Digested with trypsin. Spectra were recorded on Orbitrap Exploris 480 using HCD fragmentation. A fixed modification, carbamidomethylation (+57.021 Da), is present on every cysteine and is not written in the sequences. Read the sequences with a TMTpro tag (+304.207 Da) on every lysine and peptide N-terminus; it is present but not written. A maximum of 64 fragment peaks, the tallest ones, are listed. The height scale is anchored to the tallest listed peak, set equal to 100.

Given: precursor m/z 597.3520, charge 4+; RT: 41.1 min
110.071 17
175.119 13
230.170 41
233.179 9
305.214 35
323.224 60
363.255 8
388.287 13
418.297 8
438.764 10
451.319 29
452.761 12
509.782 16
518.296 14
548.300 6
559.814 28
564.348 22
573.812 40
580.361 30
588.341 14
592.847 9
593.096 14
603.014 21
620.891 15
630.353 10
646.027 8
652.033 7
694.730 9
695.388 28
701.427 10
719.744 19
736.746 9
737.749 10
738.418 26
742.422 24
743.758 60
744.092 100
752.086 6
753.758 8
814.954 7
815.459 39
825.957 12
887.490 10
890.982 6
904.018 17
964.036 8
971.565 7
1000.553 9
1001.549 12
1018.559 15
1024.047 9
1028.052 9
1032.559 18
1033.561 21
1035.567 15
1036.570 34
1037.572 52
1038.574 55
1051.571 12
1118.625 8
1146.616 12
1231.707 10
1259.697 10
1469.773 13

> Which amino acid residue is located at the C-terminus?
K, that is, lysine.

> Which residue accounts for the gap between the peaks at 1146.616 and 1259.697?
That is a gap of 113.081, so it matches leucine or isoleucine (L/I) (residue mass 113.084).

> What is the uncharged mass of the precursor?
The calculation (m/z − 1.00728) × 4 returns 2385.379 Da.

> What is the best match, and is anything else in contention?
RGSIGENQIKDEK, 0.99

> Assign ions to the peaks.
305.214 is whole tag, 451.319 is y1, 452.761 is b6++, 509.782 is b7++, 564.348 is y4++, 573.812 is b8++, 580.361 is y2, 588.341 is b3-NH3, 592.847 is parent-H2O++++, 593.096 is parent-NH3++++, 603.014 is b11+++, 620.891 is y5++, 630.353 is b9++, 646.027 is b12+++, 695.388 is y3, 701.427 is b4-NH3, 887.490 is b6-NH3, 904.018 is b11++, 1000.553 is b7-H2O, 1018.559 is b7, 1118.625 is a8, 1146.616 is b8, 1231.707 is a9, 1259.697 is b9

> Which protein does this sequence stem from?
Isoform 4 of Caldesmon (CALD1, Q05682-4), residues 200 to 212.

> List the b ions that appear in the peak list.
b6, b7, b8, b9, b11 and b12.